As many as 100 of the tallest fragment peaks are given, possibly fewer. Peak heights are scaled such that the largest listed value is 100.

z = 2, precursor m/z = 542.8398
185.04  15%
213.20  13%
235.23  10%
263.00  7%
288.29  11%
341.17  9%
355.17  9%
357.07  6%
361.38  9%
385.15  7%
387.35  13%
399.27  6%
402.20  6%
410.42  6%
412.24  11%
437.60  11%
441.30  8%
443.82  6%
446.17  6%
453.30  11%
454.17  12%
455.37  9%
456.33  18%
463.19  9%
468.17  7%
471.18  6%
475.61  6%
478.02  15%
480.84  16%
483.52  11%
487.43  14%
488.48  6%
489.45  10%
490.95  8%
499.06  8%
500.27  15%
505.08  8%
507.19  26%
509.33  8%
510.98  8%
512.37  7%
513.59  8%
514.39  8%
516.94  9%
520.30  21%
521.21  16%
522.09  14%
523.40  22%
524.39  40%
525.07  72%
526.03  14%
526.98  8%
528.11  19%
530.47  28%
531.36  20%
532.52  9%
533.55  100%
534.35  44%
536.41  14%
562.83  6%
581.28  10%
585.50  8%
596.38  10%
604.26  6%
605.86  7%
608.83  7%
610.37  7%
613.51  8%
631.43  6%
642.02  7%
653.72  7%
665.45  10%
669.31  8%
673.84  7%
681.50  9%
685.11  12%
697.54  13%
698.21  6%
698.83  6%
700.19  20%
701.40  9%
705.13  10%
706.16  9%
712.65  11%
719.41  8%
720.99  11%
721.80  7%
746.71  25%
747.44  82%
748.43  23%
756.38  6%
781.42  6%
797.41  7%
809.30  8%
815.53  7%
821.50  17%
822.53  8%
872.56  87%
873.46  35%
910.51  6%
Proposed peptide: VLGDSLLVLR
Match confidence: very high
PTMs: none
Chemical formula: C49H89N13O14
Theoretical neutral mass: 1083.6652 Da
Error: -0.1 ppm
Matched intensity: 24%
Backbone bonds with an ion: 8 of 9
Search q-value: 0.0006
Order not shown by the fragments: V1-L2
Annotation:
mz,ion
185.04,a2
213.20,b2
288.29,y2
357.07,a4
385.15,b4
387.35,y3
454.17,b5-H2O
500.27,y4
533.55,p-H2O 2+
613.51,y5
698.21,b7
815.53,y7
872.56,y8
873.46,y8 iso1
910.51,b9

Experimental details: Taxon: Ceratopteris richardii. Recorded for this sample: run type: fraction series; material: frond extract; extract: native extract, size exclusion chromatography. Protein cleavage by trypsin. Measurements were performed with Orbitrap Fusion as the instrument. Fragment m/z values are accurate only to about 0.5.